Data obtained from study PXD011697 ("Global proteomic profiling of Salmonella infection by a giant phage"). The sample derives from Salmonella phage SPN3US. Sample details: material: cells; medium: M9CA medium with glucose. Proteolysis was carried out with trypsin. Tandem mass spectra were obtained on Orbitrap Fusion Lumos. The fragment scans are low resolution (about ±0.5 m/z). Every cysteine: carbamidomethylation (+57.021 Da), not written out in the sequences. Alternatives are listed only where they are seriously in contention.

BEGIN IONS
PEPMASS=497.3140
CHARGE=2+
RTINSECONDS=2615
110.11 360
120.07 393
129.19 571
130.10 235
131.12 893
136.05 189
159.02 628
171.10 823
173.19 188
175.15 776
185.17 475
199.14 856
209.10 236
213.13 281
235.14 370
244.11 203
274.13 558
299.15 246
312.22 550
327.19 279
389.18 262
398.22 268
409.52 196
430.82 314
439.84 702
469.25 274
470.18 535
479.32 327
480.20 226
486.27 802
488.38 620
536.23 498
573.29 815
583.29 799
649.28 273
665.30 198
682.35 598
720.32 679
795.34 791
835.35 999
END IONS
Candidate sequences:
- VVLVIGHTR (confidence 99%)
Modifications: none; Elemental formula: C45H80N14O11; Theoretical neutral mass: 992.6131 Da; Error: +0.3 ppm; Backbone bonds with an ion: 5 of 8; Neutral mass: 992.613 Da; Stretches of unproven order: G6-T8
Assignments: 110.11 = Imm-H, 171.10 = a2, 175.15 = y1, 199.14 = b2, 312.22 = b3, 389.18 = y7-H2O^2, 398.22 = y7^2, 470.18 = y4, 488.38 = precursor-H2O^2, 583.29 = y5, 665.30 = y6-NH3, 682.35 = y6, 795.34 = y7